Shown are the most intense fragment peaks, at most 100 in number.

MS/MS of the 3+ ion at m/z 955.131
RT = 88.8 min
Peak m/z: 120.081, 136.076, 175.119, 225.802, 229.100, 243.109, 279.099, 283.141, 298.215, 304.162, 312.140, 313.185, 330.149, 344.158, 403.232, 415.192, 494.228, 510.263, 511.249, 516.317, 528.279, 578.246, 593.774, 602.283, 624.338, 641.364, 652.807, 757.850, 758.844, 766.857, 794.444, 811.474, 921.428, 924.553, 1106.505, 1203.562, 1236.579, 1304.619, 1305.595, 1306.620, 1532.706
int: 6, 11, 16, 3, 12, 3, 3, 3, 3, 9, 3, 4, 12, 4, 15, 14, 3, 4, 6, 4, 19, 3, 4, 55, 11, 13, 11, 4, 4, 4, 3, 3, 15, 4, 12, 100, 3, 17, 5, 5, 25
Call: TNQALIIGIYDEPMTPGQC(+57.02)NMIVER
Match confidence: 99%
Other possibilities: none found
Chemical formula: C122H199N33O40S3 | Calculated mass: 2862.3714 Da | Share of listed intensity explained: 93% | Neutral mass: 2862.371 Da | Order taken from the database: T1-Q3, I7-G8, Y10-E12, P13-M14, G17-Q18, C19-M21
Marked peaks: {"y1 +R": 175.119, "y2 +E": 304.162, "y3 +V": 403.232, "y4 +I": 516.317, "y7 +C(+57.02)NM": 921.428, "y9 +GQ": 1106.505, "y10 +P": 1203.562, "y10^2": 602.283, "y11 +T": 1304.619, "y11^2": 652.807, "y13 +PM": 1532.706, "y13^2": 766.857, "b3 +TNQ": 344.158, "b4 +A": 415.192, "b5 +L": 528.279, "b6 +I": 641.364, "b8 +IG": 811.474, "b9 +I": 924.553, "y10-17^2": 593.774, "y13-18^2": 757.850, "b5-18": 510.263, "b5-17": 511.249, "b6-17": 624.338, "b8-17": 794.444, "internal PM": 229.100, "internal NQ": 243.109, "internal YD": 279.099, "internal PGQ": 283.141, "internal ALI": 298.215, "internal PMT-18": 312.140, "internal QAL": 313.185, "internal PMT": 330.149, "imm. Y": 136.076}

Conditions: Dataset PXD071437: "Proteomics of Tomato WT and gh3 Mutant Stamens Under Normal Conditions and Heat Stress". In terms of species, the sample is from Solanum lycopersicum. Sample details: strain: Micro-Tom; material: stamens from 10 mm floral buds. Digestion: trypsin. The experiment used Q Exactive as its mass spectrometer.